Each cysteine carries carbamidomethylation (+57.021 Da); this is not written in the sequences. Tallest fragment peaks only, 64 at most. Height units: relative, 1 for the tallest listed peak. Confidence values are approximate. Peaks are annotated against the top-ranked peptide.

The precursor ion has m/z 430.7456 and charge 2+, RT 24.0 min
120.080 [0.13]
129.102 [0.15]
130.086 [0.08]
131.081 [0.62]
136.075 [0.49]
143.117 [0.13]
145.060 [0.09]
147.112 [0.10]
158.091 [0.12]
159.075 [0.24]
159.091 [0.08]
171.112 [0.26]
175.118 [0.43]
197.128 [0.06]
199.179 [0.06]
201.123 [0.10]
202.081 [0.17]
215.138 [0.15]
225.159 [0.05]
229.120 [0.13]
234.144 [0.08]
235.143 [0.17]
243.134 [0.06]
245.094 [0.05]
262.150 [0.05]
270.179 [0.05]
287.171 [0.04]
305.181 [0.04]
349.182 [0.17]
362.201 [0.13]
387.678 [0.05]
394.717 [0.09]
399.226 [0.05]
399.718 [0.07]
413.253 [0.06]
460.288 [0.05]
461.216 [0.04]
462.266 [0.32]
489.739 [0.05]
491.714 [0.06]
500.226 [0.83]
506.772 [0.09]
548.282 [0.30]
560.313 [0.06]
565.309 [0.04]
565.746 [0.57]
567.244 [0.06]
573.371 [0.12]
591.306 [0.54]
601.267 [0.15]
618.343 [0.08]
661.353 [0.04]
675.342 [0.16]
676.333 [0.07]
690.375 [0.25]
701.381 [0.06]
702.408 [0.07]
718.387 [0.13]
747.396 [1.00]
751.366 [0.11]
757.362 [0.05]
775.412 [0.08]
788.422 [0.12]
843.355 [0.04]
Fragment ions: y1 (175.118), y2 (262.150), y3 (349.182), y4 (462.266), y5 (591.306), y6 (690.375), y7 (747.396), b2 (171.112), b3 (270.179), b4 (399.226), y1-NH3 (158.091), a2 (143.117)
ID: IGVEISSR
Probability: 0.99
PTMs: none; Elemental formula: C36H65N11O13; Monoisotopic mass: 859.4763 Da; Precursor mass error: +0.4 ppm; Intensity explained: 33%; Backbone bonds with an ion: 7 of 7; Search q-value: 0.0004; Source protein: Endoribonuclease dcr-1 (dcr-1, P34529); Protein positions: 1117-1124; Order taken from the database: none

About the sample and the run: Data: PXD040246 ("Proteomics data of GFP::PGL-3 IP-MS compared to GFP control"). In terms of species, the sample is from Caenorhabditis elegans. Digest: trypsin. For these measurements the instrument was Orbitrap Exploris 480 and fragmentation was done by HCD.